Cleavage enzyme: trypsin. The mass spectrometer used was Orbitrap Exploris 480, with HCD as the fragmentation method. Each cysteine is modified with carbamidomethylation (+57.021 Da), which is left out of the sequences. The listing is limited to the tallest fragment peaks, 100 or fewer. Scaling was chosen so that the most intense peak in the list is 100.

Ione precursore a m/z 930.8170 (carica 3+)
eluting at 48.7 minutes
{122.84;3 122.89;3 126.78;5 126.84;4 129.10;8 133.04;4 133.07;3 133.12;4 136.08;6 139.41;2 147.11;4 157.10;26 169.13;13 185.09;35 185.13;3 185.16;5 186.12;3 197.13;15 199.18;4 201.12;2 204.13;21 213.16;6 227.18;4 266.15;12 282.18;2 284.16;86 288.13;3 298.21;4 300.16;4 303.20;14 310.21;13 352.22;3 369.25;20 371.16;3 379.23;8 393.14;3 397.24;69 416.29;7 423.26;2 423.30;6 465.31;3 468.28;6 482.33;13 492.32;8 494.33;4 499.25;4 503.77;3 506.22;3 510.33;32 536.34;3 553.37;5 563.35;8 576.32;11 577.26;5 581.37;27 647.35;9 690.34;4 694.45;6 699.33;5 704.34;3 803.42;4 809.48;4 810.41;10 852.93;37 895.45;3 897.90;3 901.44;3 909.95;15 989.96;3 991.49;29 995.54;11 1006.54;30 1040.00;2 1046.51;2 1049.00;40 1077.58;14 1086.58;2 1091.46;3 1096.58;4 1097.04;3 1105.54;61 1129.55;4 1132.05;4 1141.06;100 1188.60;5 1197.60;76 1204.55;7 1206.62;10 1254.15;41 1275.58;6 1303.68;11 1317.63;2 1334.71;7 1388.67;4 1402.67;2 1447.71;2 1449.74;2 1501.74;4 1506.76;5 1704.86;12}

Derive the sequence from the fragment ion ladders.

Since the precursor at m/z 930.8170 has charge 3+, its neutral mass is 2789.429 Da.

y ladder, read from the C-terminal end, beginning with water plus a proton (19.018):
y1 147.11: +128.09 = K
y2 204.13: +57.02 = G
y3 303.20: +99.07 = V
y4 416.29: +113.09 = L/I
y5 576.32: +160.03 = C(+57.02)
y6 647.35: +71.03 = A
y7 810.41: +163.06 = Y
y9 1006.54: +196.13 = a mass that would fit P + V
y10 1077.58: +71.04 = A
y11 1206.62: +129.04 = E
y12 1334.71: +128.09 = K
y13 1449.74: +115.03 = D
y14 1506.76: +57.02 = G
y16 1704.86: +198.10 = a mass that would fit P + T
From the last y ion to the intact peptide (MH+): 1085.58 = residues left unassigned

Stepping through the b ions from the N-terminus, beginning from a proton (1.007):
b2 185.09: +184.08 = a mass that would fit P + S
b3 284.16: +99.07 = V
b4 397.24: +113.08 = L/I
b5 510.33: +113.09 = L/I
b6 581.37: +71.04 = A
b7 694.45: +113.08 = L/I
b8 809.48: +115.03 = D
b10 1086.58: +277.10 = a mass that would fit N + Y

That gives [184.08]VLLALD[277.10][198.10]GDKEA[196.13]YACLVGK; these steps do not settle the rest. I and L are not distinguished.

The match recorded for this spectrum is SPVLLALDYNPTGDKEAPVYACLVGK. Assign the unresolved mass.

184.08 = SP (calculated 184.085)
277.10 = YN (calculated 277.106)
198.10 = PT (calculated 198.100)
196.13 = PV (calculated 196.121)
Peptide mass: 2789.431 Da (calculated).

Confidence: 99%
Identified fragments: 129.10 is y1-H2O+, 133.04 is imm C(cam), 136.08 is imm Y, 147.11 is y1+, 157.10 is a2+, 169.13 is int. PV-CO, 185.09 is b2+, 185.13 is int. LA, 185.16 is int. VL-CO, 186.12 is y2-H2O+, 197.13 is int. PV, 199.18 is int. LL-CO, 204.13 is y2+, 213.16 is int. VL, 227.18 is int. LL, 266.15 is b3-H2O+, 284.16 is b3+, 298.21 is int. LLA, 300.16 is int. ALD, 303.20 is y3+, 310.21 is int. PVL, 369.25 is a4+, 371.16 is int. PTGD, 379.23 is b4-H2O+, 393.14 is int. DYN, 397.24 is b4+, 416.29 is y4+, 423.30 is int. PVLL, 482.33 is a5+, 492.32 is b5-H2O+, 494.33 is int. PVLLA, 499.25 is int. PTGDK, 503.77 is y9++, 506.22 is int. LDYN, 510.33 is b5+, 553.37 is a6+, 563.35 is b6-H2O+, 576.32 is y5+, 581.37 is b6+, 647.35 is y6+, 694.45 is b7+, 704.34 is int. PVYACL, 809.48 is b8+, 810.41 is y7+, 852.93 is y16++, 901.44 is y17-NH3++, 909.95 is y17++, 991.49 is y18++, 1006.54 is y9+, 1040.00 is y19-H2O++, 1049.00 is y19++, 1077.58 is y10+, 1086.58 is b10+, 1097.04 is y20-NH3++, 1105.54 is y20++, 1132.05 is y21-H2O++, 1141.06 is y21++, 1188.60 is y11-H2O+, 1197.60 is y22++, 1206.62 is y11+, 1254.15 is y23++, 1303.68 is y24++, 1334.71 is y12+, 1449.74 is y13+, 1506.76 is y14+, 1704.86 is y16+